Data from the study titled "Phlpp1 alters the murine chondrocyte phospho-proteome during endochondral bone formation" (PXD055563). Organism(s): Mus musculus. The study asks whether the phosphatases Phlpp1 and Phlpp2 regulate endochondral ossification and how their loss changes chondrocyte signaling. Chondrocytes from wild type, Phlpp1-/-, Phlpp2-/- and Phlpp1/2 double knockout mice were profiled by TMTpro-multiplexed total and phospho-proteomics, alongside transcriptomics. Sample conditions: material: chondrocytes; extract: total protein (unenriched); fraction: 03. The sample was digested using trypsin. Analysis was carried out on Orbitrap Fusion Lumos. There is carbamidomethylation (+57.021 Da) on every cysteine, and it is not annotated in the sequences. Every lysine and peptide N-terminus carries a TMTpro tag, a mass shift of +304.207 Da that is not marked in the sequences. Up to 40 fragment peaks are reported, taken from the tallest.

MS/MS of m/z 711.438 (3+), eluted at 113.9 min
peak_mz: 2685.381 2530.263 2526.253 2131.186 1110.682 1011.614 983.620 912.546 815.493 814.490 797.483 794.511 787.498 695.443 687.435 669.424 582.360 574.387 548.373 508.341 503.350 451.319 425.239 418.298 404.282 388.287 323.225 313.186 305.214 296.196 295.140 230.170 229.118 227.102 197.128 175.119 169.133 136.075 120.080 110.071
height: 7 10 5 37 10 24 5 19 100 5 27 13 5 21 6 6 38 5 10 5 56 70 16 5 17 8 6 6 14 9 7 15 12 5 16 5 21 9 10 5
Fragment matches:
ion	m/z
y1	451.319
y2	582.360
y3	695.443
y4	794.511
b1	404.282
b2	503.350
b4	687.435
b5	815.493
b6	912.546
b7	1011.614
b8	1110.682
b4-H2O	669.424
b5-H2O	797.483
a5	787.498
a7	983.620
VP-CO internal	169.133
VP internal	197.128
VE internal	229.118
PVV internal	296.196
PVVE internal	425.239
tag ion	305.214
Candidates:
  VVPSQPVVEVVLMK (firm)
Modifications: only the fixed ones
Monoisotopic mass: 2131.2936 Da
Bond coverage: 11 of 13
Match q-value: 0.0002
Protein: Nucleolus and neural progenitor protein (Nepro, Q8R2U2)
Species: Mus musculus